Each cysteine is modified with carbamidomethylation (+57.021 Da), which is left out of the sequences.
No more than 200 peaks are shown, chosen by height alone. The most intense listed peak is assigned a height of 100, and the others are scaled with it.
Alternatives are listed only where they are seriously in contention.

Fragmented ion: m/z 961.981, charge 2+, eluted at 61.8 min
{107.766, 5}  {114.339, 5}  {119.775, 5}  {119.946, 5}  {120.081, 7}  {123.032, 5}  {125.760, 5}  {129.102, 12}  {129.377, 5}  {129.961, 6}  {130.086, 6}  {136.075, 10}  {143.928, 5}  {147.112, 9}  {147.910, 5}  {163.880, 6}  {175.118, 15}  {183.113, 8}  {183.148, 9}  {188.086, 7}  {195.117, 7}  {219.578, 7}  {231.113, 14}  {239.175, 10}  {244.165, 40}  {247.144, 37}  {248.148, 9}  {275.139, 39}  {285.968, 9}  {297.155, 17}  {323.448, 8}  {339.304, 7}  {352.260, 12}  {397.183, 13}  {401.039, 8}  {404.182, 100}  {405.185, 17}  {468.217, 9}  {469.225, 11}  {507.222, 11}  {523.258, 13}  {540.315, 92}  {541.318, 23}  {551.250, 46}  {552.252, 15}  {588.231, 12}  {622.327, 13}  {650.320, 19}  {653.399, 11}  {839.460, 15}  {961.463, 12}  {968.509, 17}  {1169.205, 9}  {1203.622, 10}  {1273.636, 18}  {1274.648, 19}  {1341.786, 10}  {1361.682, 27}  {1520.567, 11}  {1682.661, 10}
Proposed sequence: (+26)-TFEFVASFEGEIPGAAPK
Confidence in the match: 0.90
Alternative assignments: nothing close
Mods: an acetaldehyde adduct on the N-terminus
Intensity explained: 64%
Bonds covered: 10 of 17
Neutral mass: 1921.947 Da
Residues whose order the peaks leave open: T1-F2, A6-F8, G10-E11, P13-A16
Ions assigned: Imm-F 120.081, y1-H2O 129.102, y1-NH3 130.086, y1 147.112, y2 244.165, a2 247.144, a2 iso1 248.148, b2 275.139, PGAA internal 297.155, b3 404.182, b3 iso1 405.185, a4 523.258, y6 540.315, y6 iso1 541.318, b4 551.250, b4 iso1 552.252, a5 622.327, b5 650.320, y7 653.399, y9 839.460, y10 968.509, y13 1273.636, y13 iso1 1274.648

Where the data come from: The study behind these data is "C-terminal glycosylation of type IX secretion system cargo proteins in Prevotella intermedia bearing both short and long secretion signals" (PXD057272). The biological material was derived from Prevotella intermedia ATCC 25611 = DSM 20706. Recorded for this sample: strain: ATCC 25611; medium: brain-heart infusion and tryptic soy broth with hemin, vitamin K and cysteine; time: 24 h growth. The protease used was trypsin. Source instrument: Orbitrap Fusion Lumos.